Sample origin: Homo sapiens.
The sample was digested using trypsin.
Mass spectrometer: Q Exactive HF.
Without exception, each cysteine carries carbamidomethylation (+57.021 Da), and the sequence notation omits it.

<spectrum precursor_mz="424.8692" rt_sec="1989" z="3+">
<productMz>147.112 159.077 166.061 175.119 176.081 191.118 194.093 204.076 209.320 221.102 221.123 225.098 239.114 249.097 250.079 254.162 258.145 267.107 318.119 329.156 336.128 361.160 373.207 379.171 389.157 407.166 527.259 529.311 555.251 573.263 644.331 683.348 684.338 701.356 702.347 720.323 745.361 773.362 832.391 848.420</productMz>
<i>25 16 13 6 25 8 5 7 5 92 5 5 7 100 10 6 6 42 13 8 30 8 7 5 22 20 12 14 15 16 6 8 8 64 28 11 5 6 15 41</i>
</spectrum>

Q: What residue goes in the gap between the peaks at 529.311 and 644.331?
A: The observed gap, 115.020, agrees with the residue mass of aspartate (D), 115.027.

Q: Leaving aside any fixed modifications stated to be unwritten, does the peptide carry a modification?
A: The answer is no.

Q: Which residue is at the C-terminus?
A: Lysine (K)

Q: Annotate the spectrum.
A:
y1: 147.112
y3: 373.207
y4: 529.311
y5: 644.331
y6: 701.356
y7: 848.420
b2: 267.107
y2-H2O: 258.145
y6-H2O: 683.348
b2-H2O: 249.097
b3-H2O: 336.128
b4-H2O: 407.166
a2: 239.114
internal SA: 159.077
internal HS: 225.098
internal RP: 254.162
internal GDR: 329.156

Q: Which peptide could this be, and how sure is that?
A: EHSAFGDRPEK
Match confidence: confident, 99%

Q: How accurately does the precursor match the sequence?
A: The theoretical m/z is 424.8704, which gives an error of -2.9 ppm.